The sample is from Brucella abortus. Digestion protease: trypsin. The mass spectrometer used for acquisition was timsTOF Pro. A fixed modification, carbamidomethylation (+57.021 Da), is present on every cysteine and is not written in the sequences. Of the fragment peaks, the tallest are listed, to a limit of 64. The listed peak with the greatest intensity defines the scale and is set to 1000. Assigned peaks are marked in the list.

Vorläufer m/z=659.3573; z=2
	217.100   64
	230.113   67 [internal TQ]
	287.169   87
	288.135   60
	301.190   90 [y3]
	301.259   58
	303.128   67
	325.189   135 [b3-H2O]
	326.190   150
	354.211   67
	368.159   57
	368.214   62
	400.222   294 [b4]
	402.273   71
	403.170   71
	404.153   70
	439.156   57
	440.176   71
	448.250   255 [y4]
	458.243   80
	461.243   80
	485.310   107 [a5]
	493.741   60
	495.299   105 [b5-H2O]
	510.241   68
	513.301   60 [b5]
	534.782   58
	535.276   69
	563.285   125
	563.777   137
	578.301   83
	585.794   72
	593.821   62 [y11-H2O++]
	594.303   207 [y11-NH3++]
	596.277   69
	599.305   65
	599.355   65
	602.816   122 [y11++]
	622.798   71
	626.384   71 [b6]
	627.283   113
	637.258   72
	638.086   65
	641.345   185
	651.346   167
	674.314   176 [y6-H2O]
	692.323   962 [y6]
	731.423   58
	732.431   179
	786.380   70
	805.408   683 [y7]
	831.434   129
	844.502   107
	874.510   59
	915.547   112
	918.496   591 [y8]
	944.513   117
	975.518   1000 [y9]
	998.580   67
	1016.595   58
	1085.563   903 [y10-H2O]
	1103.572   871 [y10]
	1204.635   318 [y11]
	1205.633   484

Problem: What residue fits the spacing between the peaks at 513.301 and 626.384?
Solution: The peaks are 113.083 apart, matching leucine or isoleucine (L/I) with residue mass 113.084.

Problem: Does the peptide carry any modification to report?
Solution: No, there is none to report.

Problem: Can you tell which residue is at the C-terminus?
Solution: The residue is lysine (K).

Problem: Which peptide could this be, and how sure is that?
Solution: ITQGLLDEFGPK, 0.95
Likely co-fragmented peptide: TNSTAIAALAVMR (2+), giving b3 at 303.128; y7 at 731.423; y8 at 844.502; y9 at 915.547; y10 at 1016.595